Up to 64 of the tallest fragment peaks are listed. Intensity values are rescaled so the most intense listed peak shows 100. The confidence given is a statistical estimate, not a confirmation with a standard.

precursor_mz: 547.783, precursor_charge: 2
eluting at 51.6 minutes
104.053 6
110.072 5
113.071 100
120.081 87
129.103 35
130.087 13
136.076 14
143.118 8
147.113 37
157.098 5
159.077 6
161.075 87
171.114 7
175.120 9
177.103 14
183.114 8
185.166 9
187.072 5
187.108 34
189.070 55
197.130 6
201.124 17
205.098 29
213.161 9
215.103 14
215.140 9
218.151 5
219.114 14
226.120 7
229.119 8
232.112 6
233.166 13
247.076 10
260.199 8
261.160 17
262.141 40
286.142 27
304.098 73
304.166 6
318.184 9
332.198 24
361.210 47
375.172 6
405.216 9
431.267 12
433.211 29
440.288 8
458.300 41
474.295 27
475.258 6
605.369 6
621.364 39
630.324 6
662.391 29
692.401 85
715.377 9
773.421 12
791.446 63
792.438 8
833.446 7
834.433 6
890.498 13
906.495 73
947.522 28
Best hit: GMDVAFVIDK (0.98)
Share of listed intensity explained: 59%
What each peak is:
104.053	Imm-M
120.081	Imm-F
129.103	y1-H2O
130.087	y1-NH3
143.118	internal VA-CO
147.113	y1
161.075	a2
171.114	internal VA
185.166	internal VI-CO
187.108	internal DV-CO
189.070	b2
201.124	internal ID-CO
213.161	internal VI
215.103	internal DV
219.114	internal AF
229.119	internal ID
247.076	internal MD
262.141	y2
286.142	internal DVA
304.098	b3
318.184	internal VAF
431.267	internal AFVI
433.211	internal DVAF
474.295	y4
475.258	internal FVID
621.364	y5
692.401	y6
906.495	y8

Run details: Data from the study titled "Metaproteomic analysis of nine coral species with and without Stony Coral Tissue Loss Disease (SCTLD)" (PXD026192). Sample details: organism: Colpophyllia natans; material: coral nubbin (tissue with skeleton). Digested with trypsin. Instrument of acquisition: Orbitrap Fusion Lumos.